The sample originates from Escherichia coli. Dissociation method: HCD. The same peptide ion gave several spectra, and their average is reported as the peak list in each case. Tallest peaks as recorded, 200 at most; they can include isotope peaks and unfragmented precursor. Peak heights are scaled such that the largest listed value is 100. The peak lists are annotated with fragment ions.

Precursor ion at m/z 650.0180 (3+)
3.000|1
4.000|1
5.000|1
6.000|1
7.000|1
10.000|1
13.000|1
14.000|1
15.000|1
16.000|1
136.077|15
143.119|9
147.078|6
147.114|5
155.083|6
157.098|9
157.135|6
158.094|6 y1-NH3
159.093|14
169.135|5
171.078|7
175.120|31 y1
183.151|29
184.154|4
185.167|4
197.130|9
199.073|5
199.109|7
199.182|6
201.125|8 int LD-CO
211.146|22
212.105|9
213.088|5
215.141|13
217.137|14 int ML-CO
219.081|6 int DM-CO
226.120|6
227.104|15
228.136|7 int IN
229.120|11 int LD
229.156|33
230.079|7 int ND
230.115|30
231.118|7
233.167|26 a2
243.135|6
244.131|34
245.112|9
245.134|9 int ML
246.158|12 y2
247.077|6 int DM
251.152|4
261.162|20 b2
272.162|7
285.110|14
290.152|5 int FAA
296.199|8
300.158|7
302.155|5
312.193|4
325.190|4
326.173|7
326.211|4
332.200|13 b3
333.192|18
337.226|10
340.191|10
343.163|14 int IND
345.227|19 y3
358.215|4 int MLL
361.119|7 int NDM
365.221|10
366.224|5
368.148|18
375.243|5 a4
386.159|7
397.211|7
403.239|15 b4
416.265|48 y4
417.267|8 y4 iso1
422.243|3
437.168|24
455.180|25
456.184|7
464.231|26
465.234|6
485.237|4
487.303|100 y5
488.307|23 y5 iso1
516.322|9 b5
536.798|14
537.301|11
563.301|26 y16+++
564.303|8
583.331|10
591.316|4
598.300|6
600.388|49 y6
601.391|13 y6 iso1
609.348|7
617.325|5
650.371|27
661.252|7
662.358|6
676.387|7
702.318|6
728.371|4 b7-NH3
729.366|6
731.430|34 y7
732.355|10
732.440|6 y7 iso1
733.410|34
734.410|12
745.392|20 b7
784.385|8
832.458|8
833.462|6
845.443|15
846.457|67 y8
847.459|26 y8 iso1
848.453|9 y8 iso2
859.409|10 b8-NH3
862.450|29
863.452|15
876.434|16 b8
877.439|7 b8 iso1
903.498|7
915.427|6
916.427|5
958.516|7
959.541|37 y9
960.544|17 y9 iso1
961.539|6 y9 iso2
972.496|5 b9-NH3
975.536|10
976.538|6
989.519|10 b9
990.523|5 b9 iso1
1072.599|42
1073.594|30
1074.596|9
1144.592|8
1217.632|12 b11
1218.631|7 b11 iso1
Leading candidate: LFAAINDMLLDMLAAVAR (confident, 99%)
Calculated mass: 1947.0322 Da | Bonds covered: 15 of 17 | Stretches of unproven order: L1-F2, N6-D7